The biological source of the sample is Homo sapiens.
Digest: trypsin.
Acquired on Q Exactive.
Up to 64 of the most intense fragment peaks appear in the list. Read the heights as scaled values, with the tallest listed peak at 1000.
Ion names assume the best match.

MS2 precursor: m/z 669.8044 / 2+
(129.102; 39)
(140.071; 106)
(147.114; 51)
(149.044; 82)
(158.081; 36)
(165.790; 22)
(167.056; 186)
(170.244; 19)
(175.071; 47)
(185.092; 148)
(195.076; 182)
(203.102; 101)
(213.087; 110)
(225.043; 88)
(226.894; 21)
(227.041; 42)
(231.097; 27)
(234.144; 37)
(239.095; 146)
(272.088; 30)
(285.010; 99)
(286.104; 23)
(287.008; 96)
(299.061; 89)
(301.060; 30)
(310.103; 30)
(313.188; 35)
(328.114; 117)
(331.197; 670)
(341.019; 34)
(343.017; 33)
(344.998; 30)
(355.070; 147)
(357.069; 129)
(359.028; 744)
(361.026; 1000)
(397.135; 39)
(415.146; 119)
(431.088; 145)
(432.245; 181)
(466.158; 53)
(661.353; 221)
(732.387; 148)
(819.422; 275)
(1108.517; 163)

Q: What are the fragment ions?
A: 147.114 is y1 +K, 234.144 is y2 +S, 331.197 is y3 +P, 432.245 is y4 +T, 661.353 is y7 +SAA, 732.387 is y8 +A, 819.422 is y9 +S, 1108.517 is y12 +DSS, 231.097 is b2 +ET, 129.102 is y1-H2O, 313.188 is y3-H2O, 213.087 is b2-H2O, 328.114 is b3-H2O, 415.146 is b4-H2O, 203.102 is a2

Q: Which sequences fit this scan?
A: ETDSSSASAATPSK - 0.99

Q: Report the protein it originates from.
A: Ubiquitin carboxyl-terminal hydrolase 14 (USP14, P54578), residues 225 to 238.